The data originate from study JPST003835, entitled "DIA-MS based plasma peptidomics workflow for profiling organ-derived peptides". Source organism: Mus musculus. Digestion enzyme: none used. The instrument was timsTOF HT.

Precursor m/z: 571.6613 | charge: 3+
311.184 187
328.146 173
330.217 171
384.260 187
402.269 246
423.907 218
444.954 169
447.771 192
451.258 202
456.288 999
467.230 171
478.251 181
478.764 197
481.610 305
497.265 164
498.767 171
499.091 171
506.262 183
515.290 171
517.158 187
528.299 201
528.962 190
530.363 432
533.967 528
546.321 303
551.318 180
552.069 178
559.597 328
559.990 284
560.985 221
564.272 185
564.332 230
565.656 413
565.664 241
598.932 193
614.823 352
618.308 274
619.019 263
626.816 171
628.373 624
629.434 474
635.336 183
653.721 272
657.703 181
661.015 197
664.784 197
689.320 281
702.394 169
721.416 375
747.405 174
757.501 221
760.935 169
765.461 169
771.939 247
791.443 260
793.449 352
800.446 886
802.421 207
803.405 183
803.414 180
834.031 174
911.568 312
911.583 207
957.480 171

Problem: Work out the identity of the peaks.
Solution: 402.269 (y4); 530.363 (y5); 629.434 (y6); 757.501 (y7); 911.568 (y9); 456.288 (y9++); 564.332 (y11++); 628.373 (y12++); 721.416 (y13++); 771.939 (y14++); 800.446 (y15++); 533.967 (y15+++); 802.421 (b7); 384.260 (y4-H2O); 447.771 (y9-NH3++); 791.443 (y15-H2O++); 565.656 (precursor-H2O+++)

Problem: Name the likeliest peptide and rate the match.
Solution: LGTWKSEPGQVKAAIK, probability 99%